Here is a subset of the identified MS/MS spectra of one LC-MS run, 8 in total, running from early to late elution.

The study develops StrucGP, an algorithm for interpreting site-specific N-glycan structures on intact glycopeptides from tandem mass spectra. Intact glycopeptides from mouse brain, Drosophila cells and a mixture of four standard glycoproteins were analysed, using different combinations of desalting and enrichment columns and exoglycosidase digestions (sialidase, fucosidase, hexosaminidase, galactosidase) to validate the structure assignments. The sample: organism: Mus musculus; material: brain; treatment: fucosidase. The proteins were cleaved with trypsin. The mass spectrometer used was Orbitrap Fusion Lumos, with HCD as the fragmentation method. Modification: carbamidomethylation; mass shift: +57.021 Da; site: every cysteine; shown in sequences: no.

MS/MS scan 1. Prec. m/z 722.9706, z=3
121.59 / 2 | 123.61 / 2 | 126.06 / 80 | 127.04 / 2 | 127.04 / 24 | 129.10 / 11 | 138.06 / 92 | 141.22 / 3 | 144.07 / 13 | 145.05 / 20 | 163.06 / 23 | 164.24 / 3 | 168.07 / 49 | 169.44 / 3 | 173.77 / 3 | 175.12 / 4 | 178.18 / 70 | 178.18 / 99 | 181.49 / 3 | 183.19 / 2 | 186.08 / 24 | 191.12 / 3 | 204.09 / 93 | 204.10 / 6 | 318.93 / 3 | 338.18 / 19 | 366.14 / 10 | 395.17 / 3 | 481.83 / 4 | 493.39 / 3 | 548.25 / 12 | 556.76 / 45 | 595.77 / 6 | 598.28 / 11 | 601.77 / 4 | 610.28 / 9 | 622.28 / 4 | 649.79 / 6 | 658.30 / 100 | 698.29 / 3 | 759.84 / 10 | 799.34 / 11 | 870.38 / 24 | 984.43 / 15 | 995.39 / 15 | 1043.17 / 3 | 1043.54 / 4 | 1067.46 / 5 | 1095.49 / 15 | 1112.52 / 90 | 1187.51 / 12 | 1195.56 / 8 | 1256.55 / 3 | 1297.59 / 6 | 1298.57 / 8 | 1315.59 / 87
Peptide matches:
- KN[+1054.3700]ASNMEYR	0.90
Explained peaks:
121.59 / 2 "none" | 123.61 / 2 "none" | 126.06 / 80 "none" | 127.04 / 2 "none" | 127.04 / 24 "none" | 129.10 / 11 "none" | 138.06 / 92 "HexNAc fragment" | 141.22 / 3 "none" | 144.07 / 13 "HexNAc fragment" | 145.05 / 20 "none" | 163.06 / 23 "none" | 164.24 / 3 "none" | 168.07 / 49 "HexNAc-2H2O" | 169.44 / 3 "none" | 173.77 / 3 "none" | 175.12 / 4 "y1" | 178.18 / 70 "none" | 178.18 / 99 "none" | 181.49 / 3 "none" | 183.19 / 2 "none" | 186.08 / 24 "HexNAc-H2O" | 191.12 / 3 "none" | 204.09 / 93 "HexNAc" | 204.10 / 6 "none" | 318.93 / 3 "none" | 338.18 / 19 "y2" | 366.14 / 10 "HexHexNAc" | 395.17 / 3 "none" | 481.83 / 4 "none" | 493.39 / 3 "none" | 548.25 / 12 "none" | 556.76 / 45 "Y0(2+)" | 595.77 / 6 "none" | 598.28 / 11 "none" | 601.77 / 4 "none" | 610.28 / 9 "none" | 622.28 / 4 "none" | 649.79 / 6 "none" | 658.30 / 100 "Y1(2+)" | 698.29 / 3 "none" | 759.84 / 10 "Y2(2+)" | 799.34 / 11 "y6" | 870.38 / 24 "y7" | 984.43 / 15 "y8" | 995.39 / 15 "none" | 1043.17 / 3 "none" | 1043.54 / 4 "none" | 1067.46 / 5 "none" | 1095.49 / 15 "none" | 1112.52 / 90 "Y0" | 1187.51 / 12 "none" | 1195.56 / 8 "none" | 1256.55 / 3 "none" | 1297.59 / 6 "none" | 1298.57 / 8 "none" | 1315.59 / 87 "Y1"

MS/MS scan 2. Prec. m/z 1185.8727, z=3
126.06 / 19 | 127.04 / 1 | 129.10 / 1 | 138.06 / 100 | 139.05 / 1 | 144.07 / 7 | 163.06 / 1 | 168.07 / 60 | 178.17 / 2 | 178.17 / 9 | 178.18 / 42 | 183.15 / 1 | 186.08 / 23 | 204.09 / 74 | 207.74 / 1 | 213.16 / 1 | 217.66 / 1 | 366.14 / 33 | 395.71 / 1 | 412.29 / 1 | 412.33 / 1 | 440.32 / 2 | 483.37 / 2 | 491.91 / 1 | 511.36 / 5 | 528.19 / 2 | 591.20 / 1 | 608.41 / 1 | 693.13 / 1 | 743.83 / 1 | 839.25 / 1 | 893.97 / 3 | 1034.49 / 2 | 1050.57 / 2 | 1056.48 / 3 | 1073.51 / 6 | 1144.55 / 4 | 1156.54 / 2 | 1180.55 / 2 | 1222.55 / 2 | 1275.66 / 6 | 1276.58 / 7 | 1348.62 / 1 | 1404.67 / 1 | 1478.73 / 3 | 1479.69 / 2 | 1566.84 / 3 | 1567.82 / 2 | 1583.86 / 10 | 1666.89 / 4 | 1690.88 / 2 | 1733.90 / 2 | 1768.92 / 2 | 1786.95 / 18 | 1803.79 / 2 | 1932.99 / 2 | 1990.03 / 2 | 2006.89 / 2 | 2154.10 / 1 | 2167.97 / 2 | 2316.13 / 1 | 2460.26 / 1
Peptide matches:
- KVLVAPPSEEAN[+1971.7189]TTK	0.90
Explained peaks:
126.06 / 19 "none" | 127.04 / 1 "none" | 129.10 / 1 "y1-18" | 138.06 / 100 "HexNAc fragment" | 139.05 / 1 "none" | 144.07 / 7 "HexNAc fragment" | 163.06 / 1 "none" | 168.07 / 60 "HexNAc-2H2O" | 178.17 / 2 "none" | 178.17 / 9 "none" | 178.18 / 42 "none" | 183.15 / 1 "none" | 186.08 / 23 "HexNAc-H2O" | 204.09 / 74 "HexNAc" | 207.74 / 1 "none" | 213.16 / 1 "VL internal" | 217.66 / 1 "none" | 366.14 / 33 "HexHexNAc" | 395.71 / 1 "none" | 412.29 / 1 "none" | 412.33 / 1 "a4" | 440.32 / 2 "b4" | 483.37 / 2 "a5" | 491.91 / 1 "none" | 511.36 / 5 "b5" | 528.19 / 2 "Hex2HexNAc" | 591.20 / 1 "none" | 608.41 / 1 "b6" | 693.13 / 1 "none" | 743.83 / 1 "none" | 839.25 / 1 "none" | 893.97 / 3 "Y1(2+)" | 1034.49 / 2 "none" | 1050.57 / 2 "b10" | 1056.48 / 3 "y10-17" | 1073.51 / 6 "y10" | 1144.55 / 4 "y11" | 1156.54 / 2 "none" | 1180.55 / 2 "none" | 1222.55 / 2 "none" | 1275.66 / 6 "none" | 1276.58 / 7 "none" | 1348.62 / 1 "none" | 1404.67 / 1 "none" | 1478.73 / 3 "none" | 1479.69 / 2 "none" | 1566.84 / 3 "none" | 1567.82 / 2 "none" | 1583.86 / 10 "Y0" | 1666.89 / 4 "none" | 1690.88 / 2 "none" | 1733.90 / 2 "none" | 1768.92 / 2 "none" | 1786.95 / 18 "Y1" | 1803.79 / 2 "none" | 1932.99 / 2 "Y1+Fuc" | 1990.03 / 2 "Y2" | 2006.89 / 2 "none" | 2154.10 / 1 "none" | 2167.97 / 2 "none" | 2316.13 / 1 "none" | 2460.26 / 1 "none"

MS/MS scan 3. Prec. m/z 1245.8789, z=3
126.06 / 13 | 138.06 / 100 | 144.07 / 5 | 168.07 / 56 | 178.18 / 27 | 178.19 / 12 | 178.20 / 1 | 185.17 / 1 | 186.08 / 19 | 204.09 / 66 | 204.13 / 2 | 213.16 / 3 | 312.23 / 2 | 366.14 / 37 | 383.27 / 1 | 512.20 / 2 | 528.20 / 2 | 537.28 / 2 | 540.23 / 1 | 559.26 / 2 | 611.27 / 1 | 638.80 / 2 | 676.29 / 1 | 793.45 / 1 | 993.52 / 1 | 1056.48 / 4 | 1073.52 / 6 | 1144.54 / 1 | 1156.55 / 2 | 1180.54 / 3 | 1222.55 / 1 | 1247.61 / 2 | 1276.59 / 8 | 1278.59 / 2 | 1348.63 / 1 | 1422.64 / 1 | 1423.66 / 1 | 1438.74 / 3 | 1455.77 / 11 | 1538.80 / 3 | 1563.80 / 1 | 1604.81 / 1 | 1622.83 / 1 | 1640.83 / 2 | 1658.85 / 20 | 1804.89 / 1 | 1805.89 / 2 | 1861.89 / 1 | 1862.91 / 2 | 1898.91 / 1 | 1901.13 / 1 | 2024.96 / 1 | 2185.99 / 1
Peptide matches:
- VLVAPPSEEANTTK plus an N-glycan near 2280 Da; its composition is open	0.90
Explained peaks:
126.06 / 13 "none" | 138.06 / 100 "HexNAc fragment" | 144.07 / 5 "HexNAc fragment" | 168.07 / 56 "HexNAc-2H2O" | 178.18 / 27 "none" | 178.19 / 12 "none" | 178.20 / 1 "none" | 185.17 / 1 "a2" | 186.08 / 19 "HexNAc-H2O" | 204.09 / 66 "HexNAc" | 204.13 / 2 "none" | 213.16 / 3 "b2" | 312.23 / 2 "b3" | 366.14 / 37 "HexHexNAc" | 383.27 / 1 "b4" | 512.20 / 2 "HexHexNAcFuc" | 528.20 / 2 "Hex2HexNAc" | 537.28 / 2 "none" | 540.23 / 1 "PPSEE internal" | 559.26 / 2 "none" | 611.27 / 1 "PPSEEA internal" | 638.80 / 2 "none" | 676.29 / 1 "none" | 793.45 / 1 "b8" | 993.52 / 1 "b10" | 1056.48 / 4 "y10-17" | 1073.52 / 6 "y10" | 1144.54 / 1 "y11" | 1156.55 / 2 "none" | 1180.54 / 3 "none" | 1222.55 / 1 "none" | 1247.61 / 2 "none" | 1276.59 / 8 "none" | 1278.59 / 2 "none" | 1348.63 / 1 "none" | 1422.64 / 1 "none" | 1423.66 / 1 "none" | 1438.74 / 3 "none" | 1455.77 / 11 "Y0" | 1538.80 / 3 "none" | 1563.80 / 1 "none" | 1604.81 / 1 "none" | 1622.83 / 1 "none" | 1640.83 / 2 "none" | 1658.85 / 20 "Y1" | 1804.89 / 1 "Y1+Fuc" | 1805.89 / 2 "Y1+Fuc M+1" | 1861.89 / 1 "none" | 1862.91 / 2 "none" | 1898.91 / 1 "none" | 1901.13 / 1 "none" | 2024.96 / 1 "none" | 2185.99 / 1 "none"

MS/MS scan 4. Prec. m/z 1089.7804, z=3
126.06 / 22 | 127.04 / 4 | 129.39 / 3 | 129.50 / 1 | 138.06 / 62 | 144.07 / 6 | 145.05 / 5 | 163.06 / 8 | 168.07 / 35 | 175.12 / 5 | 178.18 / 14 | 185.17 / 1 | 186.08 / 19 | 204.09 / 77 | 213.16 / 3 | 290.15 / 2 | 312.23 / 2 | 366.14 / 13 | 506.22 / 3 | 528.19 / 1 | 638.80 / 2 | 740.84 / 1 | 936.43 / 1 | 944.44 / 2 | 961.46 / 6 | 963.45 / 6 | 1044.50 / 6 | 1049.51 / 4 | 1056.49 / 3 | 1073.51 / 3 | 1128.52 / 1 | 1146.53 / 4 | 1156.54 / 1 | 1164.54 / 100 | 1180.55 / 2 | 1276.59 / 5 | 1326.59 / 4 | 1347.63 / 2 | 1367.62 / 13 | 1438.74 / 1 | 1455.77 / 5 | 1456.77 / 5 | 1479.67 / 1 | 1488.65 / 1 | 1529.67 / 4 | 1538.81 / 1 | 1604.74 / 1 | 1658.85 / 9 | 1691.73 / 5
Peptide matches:
- DLNISEDR plus an N-glycan near 2305 Da; its composition is open, taking the precursor as the M+1 isotope peak	0.90
Explained peaks:
126.06 / 22 "none" | 127.04 / 4 "none" | 129.39 / 3 "none" | 129.50 / 1 "none" | 138.06 / 62 "HexNAc fragment" | 144.07 / 6 "HexNAc fragment" | 145.05 / 5 "none" | 163.06 / 8 "none" | 168.07 / 35 "HexNAc-2H2O" | 175.12 / 5 "y1" | 178.18 / 14 "none" | 185.17 / 1 "none" | 186.08 / 19 "HexNAc-H2O" | 204.09 / 77 "HexNAc" | 213.16 / 3 "none" | 290.15 / 2 "y2" | 312.23 / 2 "none" | 366.14 / 13 "HexHexNAc" | 506.22 / 3 "y4" | 528.19 / 1 "Hex2HexNAc" | 638.80 / 2 "none" | 740.84 / 1 "none" | 936.43 / 1 "none" | 944.44 / 2 "none" | 961.46 / 6 "Y0" | 963.45 / 6 "none" | 1044.50 / 6 "none" | 1049.51 / 4 "none" | 1056.49 / 3 "none" | 1073.51 / 3 "none" | 1128.52 / 1 "none" | 1146.53 / 4 "none" | 1156.54 / 1 "none" | 1164.54 / 100 "Y1" | 1180.55 / 2 "none" | 1276.59 / 5 "none" | 1326.59 / 4 "none" | 1347.63 / 2 "none" | 1367.62 / 13 "Y2" | 1438.74 / 1 "none" | 1455.77 / 5 "none" | 1456.77 / 5 "none" | 1479.67 / 1 "none" | 1488.65 / 1 "none" | 1529.67 / 4 "Y3" | 1538.81 / 1 "none" | 1604.74 / 1 "none" | 1658.85 / 9 "none" | 1691.73 / 5 "Y4"

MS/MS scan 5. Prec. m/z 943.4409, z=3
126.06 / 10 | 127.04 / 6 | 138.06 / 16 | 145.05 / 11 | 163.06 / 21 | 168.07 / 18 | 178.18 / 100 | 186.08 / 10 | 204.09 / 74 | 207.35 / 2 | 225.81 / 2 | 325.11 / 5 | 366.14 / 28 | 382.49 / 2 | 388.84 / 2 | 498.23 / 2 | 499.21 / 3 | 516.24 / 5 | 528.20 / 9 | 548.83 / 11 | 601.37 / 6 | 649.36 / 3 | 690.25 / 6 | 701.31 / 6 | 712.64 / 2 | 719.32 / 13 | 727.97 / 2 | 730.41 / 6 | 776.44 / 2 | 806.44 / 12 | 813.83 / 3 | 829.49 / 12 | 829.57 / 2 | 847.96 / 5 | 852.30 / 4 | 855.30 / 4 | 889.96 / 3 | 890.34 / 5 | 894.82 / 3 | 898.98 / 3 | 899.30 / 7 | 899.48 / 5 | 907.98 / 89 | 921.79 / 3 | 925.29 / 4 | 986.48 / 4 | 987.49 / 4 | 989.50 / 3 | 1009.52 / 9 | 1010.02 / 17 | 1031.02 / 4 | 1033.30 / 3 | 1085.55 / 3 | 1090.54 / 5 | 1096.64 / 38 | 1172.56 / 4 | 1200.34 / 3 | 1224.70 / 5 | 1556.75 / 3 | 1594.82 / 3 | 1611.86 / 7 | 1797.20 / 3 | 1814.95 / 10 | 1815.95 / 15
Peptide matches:
- AN[+1216.4229]TTQPGIVEGGQVLK	0.90
Explained peaks:
126.06 / 10 "none" | 127.04 / 6 "none" | 138.06 / 16 "HexNAc fragment" | 145.05 / 11 "none" | 163.06 / 21 "none" | 168.07 / 18 "HexNAc-2H2O" | 178.18 / 100 "none" | 186.08 / 10 "HexNAc-H2O" | 204.09 / 74 "HexNAc" | 207.35 / 2 "none" | 225.81 / 2 "none" | 325.11 / 5 "none" | 366.14 / 28 "HexHexNAc" | 382.49 / 2 "none" | 388.84 / 2 "none" | 498.23 / 2 "b5-18" | 499.21 / 3 "b5-17" | 516.24 / 5 "b5" | 528.20 / 9 "Hex2HexNAc" | 548.83 / 11 "y11(2+)" | 601.37 / 6 "y6" | 649.36 / 3 "none" | 690.25 / 6 "none" | 701.31 / 6 "none" | 712.64 / 2 "none" | 719.32 / 13 "none" | 727.97 / 2 "none" | 730.41 / 6 "y7" | 776.44 / 2 "none" | 806.44 / 12 "Y0(2+)" | 813.83 / 3 "none" | 829.49 / 12 "y8" | 829.57 / 2 "none" | 847.96 / 5 "none" | 852.30 / 4 "none" | 855.30 / 4 "none" | 889.96 / 3 "none" | 890.34 / 5 "none" | 894.82 / 3 "none" | 898.98 / 3 "none" | 899.30 / 7 "none" | 899.48 / 5 "none" | 907.98 / 89 "Y1(2+)" | 921.79 / 3 "none" | 925.29 / 4 "none" | 986.48 / 4 "none" | 987.49 / 4 "none" | 989.50 / 3 "none" | 1009.52 / 9 "Y2(2+)" | 1010.02 / 17 "Y2(2+) M+1" | 1031.02 / 4 "none" | 1033.30 / 3 "none" | 1085.55 / 3 "none" | 1090.54 / 5 "Y3(2+)" | 1096.64 / 38 "y11" | 1172.56 / 4 "none" | 1200.34 / 3 "none" | 1224.70 / 5 "y12" | 1556.75 / 3 "none" | 1594.82 / 3 "none" | 1611.86 / 7 "Y0" | 1797.20 / 3 "none" | 1814.95 / 10 "Y1" | 1815.95 / 15 "Y1 M+1"

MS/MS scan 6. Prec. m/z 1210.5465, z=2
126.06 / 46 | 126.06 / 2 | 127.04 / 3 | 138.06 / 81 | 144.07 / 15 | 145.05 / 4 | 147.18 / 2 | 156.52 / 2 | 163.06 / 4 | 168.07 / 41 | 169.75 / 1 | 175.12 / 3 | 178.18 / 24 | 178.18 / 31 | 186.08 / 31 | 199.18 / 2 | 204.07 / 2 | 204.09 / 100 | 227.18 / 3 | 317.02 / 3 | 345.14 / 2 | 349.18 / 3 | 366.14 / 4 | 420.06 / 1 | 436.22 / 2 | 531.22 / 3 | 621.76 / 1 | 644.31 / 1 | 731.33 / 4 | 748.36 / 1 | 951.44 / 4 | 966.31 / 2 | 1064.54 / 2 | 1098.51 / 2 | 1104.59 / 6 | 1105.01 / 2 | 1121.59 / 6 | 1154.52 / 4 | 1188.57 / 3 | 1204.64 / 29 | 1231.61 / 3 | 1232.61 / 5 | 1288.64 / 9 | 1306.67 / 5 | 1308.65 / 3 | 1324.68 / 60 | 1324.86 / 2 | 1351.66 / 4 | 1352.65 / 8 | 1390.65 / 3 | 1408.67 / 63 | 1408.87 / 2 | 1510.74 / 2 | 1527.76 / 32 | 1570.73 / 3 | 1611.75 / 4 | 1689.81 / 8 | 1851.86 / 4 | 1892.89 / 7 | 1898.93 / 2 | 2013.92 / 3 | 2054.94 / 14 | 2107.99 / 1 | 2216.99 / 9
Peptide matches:
- LLFPTN[+1298.4760]SSSR	0.90
Explained peaks:
126.06 / 46 "none" | 126.06 / 2 "none" | 127.04 / 3 "none" | 138.06 / 81 "HexNAc fragment" | 144.07 / 15 "HexNAc fragment" | 145.05 / 4 "none" | 147.18 / 2 "none" | 156.52 / 2 "none" | 163.06 / 4 "none" | 168.07 / 41 "HexNAc-2H2O" | 169.75 / 1 "none" | 175.12 / 3 "y1" | 178.18 / 24 "none" | 178.18 / 31 "none" | 186.08 / 31 "HexNAc-H2O" | 199.18 / 2 "a2" | 204.07 / 2 "none" | 204.09 / 100 "HexNAc" | 227.18 / 3 "b2" | 317.02 / 3 "none" | 345.14 / 2 "none" | 349.18 / 3 "y3" | 366.14 / 4 "HexHexNAc" | 420.06 / 1 "none" | 436.22 / 2 "y4" | 531.22 / 3 "none" | 621.76 / 1 "none" | 644.31 / 1 "none" | 731.33 / 4 "y7-17" | 748.36 / 1 "y7" | 951.44 / 4 "none" | 966.31 / 2 "none" | 1064.54 / 2 "none" | 1098.51 / 2 "none" | 1104.59 / 6 "none" | 1105.01 / 2 "none" | 1121.59 / 6 "Y0" | 1154.52 / 4 "none" | 1188.57 / 3 "none" | 1204.64 / 29 "none" | 1231.61 / 3 "none" | 1232.61 / 5 "none" | 1288.64 / 9 "none" | 1306.67 / 5 "none" | 1308.65 / 3 "none" | 1324.68 / 60 "Y1" | 1324.86 / 2 "none" | 1351.66 / 4 "none" | 1352.65 / 8 "none" | 1390.65 / 3 "none" | 1408.67 / 63 "none" | 1408.87 / 2 "none" | 1510.74 / 2 "none" | 1527.76 / 32 "Y2" | 1570.73 / 3 "none" | 1611.75 / 4 "none" | 1689.81 / 8 "Y3" | 1851.86 / 4 "Y4" | 1892.89 / 7 "none" | 1898.93 / 2 "none" | 2013.92 / 3 "Y5" | 2054.94 / 14 "none" | 2107.99 / 1 "none" | 2216.99 / 9 "none"

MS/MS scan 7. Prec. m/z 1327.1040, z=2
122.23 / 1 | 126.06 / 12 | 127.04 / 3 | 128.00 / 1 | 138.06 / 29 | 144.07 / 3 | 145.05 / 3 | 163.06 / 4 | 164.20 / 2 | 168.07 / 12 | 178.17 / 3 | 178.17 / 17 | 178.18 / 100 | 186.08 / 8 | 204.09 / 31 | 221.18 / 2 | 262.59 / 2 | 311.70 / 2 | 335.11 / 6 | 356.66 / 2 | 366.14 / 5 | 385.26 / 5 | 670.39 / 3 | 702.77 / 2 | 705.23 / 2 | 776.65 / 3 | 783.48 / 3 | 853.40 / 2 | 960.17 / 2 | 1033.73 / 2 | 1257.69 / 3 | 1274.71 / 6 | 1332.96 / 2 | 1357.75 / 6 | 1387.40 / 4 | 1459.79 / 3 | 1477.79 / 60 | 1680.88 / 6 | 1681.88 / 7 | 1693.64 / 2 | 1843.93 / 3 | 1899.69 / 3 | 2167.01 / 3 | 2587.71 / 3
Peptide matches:
- LN[+1378.4757]YTLVGEPLR	0.90
Explained peaks:
122.23 / 1 "none" | 126.06 / 12 "none" | 127.04 / 3 "none" | 128.00 / 1 "none" | 138.06 / 29 "HexNAc fragment" | 144.07 / 3 "HexNAc fragment" | 145.05 / 3 "none" | 163.06 / 4 "none" | 164.20 / 2 "none" | 168.07 / 12 "HexNAc-2H2O" | 178.17 / 3 "none" | 178.17 / 17 "none" | 178.18 / 100 "none" | 186.08 / 8 "HexNAc-H2O" | 204.09 / 31 "HexNAc" | 221.18 / 2 "none" | 262.59 / 2 "none" | 311.70 / 2 "none" | 335.11 / 6 "none" | 356.66 / 2 "none" | 366.14 / 5 "HexHexNAc" | 385.26 / 5 "y3" | 670.39 / 3 "y6" | 702.77 / 2 "none" | 705.23 / 2 "none" | 776.65 / 3 "none" | 783.48 / 3 "y7" | 853.40 / 2 "none" | 960.17 / 2 "none" | 1033.73 / 2 "none" | 1257.69 / 3 "none" | 1274.71 / 6 "Y0" | 1332.96 / 2 "none" | 1357.75 / 6 "none" | 1387.40 / 4 "none" | 1459.79 / 3 "none" | 1477.79 / 60 "Y1" | 1680.88 / 6 "Y2" | 1681.88 / 7 "Y2 M+1" | 1693.64 / 2 "none" | 1843.93 / 3 "none" | 1899.69 / 3 "none" | 2167.01 / 3 "Y5" | 2587.71 / 3 "none"

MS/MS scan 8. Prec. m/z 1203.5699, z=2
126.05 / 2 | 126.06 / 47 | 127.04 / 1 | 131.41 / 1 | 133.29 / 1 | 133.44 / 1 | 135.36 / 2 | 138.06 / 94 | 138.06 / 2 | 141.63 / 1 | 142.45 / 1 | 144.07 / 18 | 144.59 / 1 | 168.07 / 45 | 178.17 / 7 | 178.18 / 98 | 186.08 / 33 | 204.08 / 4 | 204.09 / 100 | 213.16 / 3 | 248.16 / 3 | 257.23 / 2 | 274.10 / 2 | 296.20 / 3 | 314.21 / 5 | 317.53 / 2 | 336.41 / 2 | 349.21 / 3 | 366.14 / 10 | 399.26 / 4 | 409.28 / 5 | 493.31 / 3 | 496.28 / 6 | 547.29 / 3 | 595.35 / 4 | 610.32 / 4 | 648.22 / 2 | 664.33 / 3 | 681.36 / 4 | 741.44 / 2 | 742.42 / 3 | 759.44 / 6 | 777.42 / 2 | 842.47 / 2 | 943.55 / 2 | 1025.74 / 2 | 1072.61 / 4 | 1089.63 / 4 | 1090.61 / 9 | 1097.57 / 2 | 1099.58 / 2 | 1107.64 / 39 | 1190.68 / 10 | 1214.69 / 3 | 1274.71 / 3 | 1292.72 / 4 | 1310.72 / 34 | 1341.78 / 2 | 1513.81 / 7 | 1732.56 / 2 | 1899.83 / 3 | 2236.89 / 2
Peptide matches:
- VLTLAN[+1298.4760]FTTK	0.90
Explained peaks:
126.05 / 2 "none" | 126.06 / 47 "none" | 127.04 / 1 "none" | 131.41 / 1 "none" | 133.29 / 1 "none" | 133.44 / 1 "none" | 135.36 / 2 "none" | 138.06 / 94 "HexNAc fragment" | 138.06 / 2 "none" | 141.63 / 1 "none" | 142.45 / 1 "none" | 144.07 / 18 "HexNAc fragment" | 144.59 / 1 "none" | 168.07 / 45 "HexNAc-2H2O" | 178.17 / 7 "none" | 178.18 / 98 "none" | 186.08 / 33 "HexNAc-H2O" | 204.08 / 4 "none" | 204.09 / 100 "HexNAc" | 213.16 / 3 "b2" | 248.16 / 3 "y2" | 257.23 / 2 "none" | 274.10 / 2 "none" | 296.20 / 3 "b3-18" | 314.21 / 5 "b3" | 317.53 / 2 "none" | 336.41 / 2 "none" | 349.21 / 3 "y3" | 366.14 / 10 "HexHexNAc" | 399.26 / 4 "LTLA internal" | 409.28 / 5 "b4-18" | 493.31 / 3 "none" | 496.28 / 6 "y4" | 547.29 / 3 "none" | 595.35 / 4 "b6-17" | 610.32 / 4 "y5" | 648.22 / 2 "none" | 664.33 / 3 "y6-17" | 681.36 / 4 "y6" | 741.44 / 2 "b7-18" | 742.42 / 3 "b7-17" | 759.44 / 6 "b7" | 777.42 / 2 "y7-17" | 842.47 / 2 "none" | 943.55 / 2 "none" | 1025.74 / 2 "none" | 1072.61 / 4 "none" | 1089.63 / 4 "none" | 1090.61 / 9 "none" | 1097.57 / 2 "none" | 1099.58 / 2 "none" | 1107.64 / 39 "Y0" | 1190.68 / 10 "none" | 1214.69 / 3 "none" | 1274.71 / 3 "none" | 1292.72 / 4 "none" | 1310.72 / 34 "Y1" | 1341.78 / 2 "none" | 1513.81 / 7 "Y2" | 1732.56 / 2 "none" | 1899.83 / 3 "none" | 2236.89 / 2 "none"